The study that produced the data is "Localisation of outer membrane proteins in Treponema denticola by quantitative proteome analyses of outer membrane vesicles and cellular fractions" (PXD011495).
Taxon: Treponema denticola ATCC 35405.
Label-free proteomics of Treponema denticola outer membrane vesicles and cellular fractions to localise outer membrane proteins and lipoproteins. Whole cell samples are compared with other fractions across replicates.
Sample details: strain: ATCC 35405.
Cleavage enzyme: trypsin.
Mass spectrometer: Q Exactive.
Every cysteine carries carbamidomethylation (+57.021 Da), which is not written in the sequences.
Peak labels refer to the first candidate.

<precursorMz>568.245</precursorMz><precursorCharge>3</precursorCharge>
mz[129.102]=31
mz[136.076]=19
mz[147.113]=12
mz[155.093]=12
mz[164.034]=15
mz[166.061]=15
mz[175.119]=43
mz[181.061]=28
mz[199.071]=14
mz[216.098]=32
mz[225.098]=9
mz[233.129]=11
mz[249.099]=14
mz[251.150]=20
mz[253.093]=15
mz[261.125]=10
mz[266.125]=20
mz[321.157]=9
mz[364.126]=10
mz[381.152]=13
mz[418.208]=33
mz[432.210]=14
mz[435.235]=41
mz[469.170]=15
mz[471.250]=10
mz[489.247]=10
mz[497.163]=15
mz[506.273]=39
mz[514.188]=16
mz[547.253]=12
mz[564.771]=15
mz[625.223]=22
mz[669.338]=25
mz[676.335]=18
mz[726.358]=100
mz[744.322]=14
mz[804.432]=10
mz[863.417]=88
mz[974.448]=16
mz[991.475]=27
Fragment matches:
- 136.076: immonium Y
- 175.119: y1
- 199.071: b2-NH3
- 216.098: b2
- 225.098: int. DH-CO
- 233.129: int. PY-CO
- 253.093: int. DH
- 261.125: int. PY
- 266.125: int. HQ
- 321.157: y2-NH3
- 381.152: int. DHQ
- 418.208: y3-NH3
- 432.210: y7^2
- 435.235: y3
- 489.247: y4-NH3
- 497.163: int. DEDH
- 506.273: y4
- 564.771: y9^2
- 669.338: y5
- 726.358: y6
- 744.322: y12^2
- 863.417: y7
- 974.448: y8-NH3
- 991.475: y8
Assignment: SQDEDHQHGYAPYR, 0.99
Calculated mass: 1701.7132 Da; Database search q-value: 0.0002; Source protein: Surface antigen, putative (TDE_1636, Q73M73); Position in protein: 732-745; Precursor neutral mass: 1701.713 Da; Order taken from the database: S1-Q2, D3-D5, P12-Y13